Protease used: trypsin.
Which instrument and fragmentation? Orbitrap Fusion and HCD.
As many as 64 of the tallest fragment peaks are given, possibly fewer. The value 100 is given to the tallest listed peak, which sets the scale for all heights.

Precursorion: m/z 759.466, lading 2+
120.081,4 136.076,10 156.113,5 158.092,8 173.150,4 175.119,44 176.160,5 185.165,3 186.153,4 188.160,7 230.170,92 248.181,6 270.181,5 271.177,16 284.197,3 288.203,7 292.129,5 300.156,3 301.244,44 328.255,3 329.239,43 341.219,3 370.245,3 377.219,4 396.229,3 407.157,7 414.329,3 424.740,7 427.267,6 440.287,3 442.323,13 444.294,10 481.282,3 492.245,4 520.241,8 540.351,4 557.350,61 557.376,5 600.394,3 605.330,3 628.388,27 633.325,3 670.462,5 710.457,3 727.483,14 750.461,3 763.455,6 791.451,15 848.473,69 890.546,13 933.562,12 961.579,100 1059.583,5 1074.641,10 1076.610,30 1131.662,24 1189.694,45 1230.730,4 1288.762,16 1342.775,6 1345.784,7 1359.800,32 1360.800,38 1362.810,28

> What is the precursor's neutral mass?
Computed: 1516.917 Da. Method: (m/z − 1.00728) × 2.

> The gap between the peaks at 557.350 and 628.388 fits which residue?
Here the gap is 71.038, a match for alanine (A) with its residue mass of 71.037.

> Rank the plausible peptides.
(+229.16)-VLDAYGLLGVLR
Confidence: 0.99
Close rivals: none

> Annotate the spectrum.
imm(Y) 136.076, y1-NH3 158.092, y1 175.119, cleaved tag 230.170, internal LGV 270.181, y2-NH3 271.177, internal GLL 284.197, y2 288.203, internal AYG 292.129, internal LDA 300.156, a1 301.244, b1 329.239, internal GLLG 341.219, y3-NH3 370.245, internal DAYG 407.157, a2 414.329, y4-NH3 427.267, b2 442.323, y4 444.294, y5-NH3 540.351, b3 557.350, y5 557.376, a4 600.394, b4 628.388, y6 670.462, y7-NH3 710.457, y7 727.483, parent-H2O²⁺ 750.461, a5 763.455, b5 791.451, b6 848.473, y8 890.546, y9 961.579, y10-NH3 1059.583, b8 1074.641, y10 1076.610, b9 1131.662, y11 1189.694, b10 1230.730